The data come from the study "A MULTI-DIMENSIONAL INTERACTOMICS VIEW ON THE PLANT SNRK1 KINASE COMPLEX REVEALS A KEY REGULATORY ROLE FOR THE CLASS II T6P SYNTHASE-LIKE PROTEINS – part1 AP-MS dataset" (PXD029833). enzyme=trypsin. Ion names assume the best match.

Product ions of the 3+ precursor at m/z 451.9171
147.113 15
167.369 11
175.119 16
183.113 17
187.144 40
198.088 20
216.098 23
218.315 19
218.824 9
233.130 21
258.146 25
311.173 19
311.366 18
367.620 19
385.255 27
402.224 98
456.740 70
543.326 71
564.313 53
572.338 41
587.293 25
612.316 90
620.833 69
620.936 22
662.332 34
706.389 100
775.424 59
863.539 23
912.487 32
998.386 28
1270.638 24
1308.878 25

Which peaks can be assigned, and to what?
147.113 (y1 +K) | 662.332 (y5) | 775.424 (y6 +L) | 912.487 (y7 +H) | 456.740 (y7^2+) | 620.833 (y10^2+ +NTI) | 258.146 (y2-H2O) | 612.316 (y10-NH3^2+) | 311.173 (b3-H2O) | 402.224 (b7-H2O^2+) | 198.088 (internal-NT-H2O) | 216.098 (internal-NT)

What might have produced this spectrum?
LNTIHLEEKEK
Match confidence: high
Alternatives: none in contention

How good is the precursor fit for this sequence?
Calc. m/z 451.9173, error -0.4 ppm.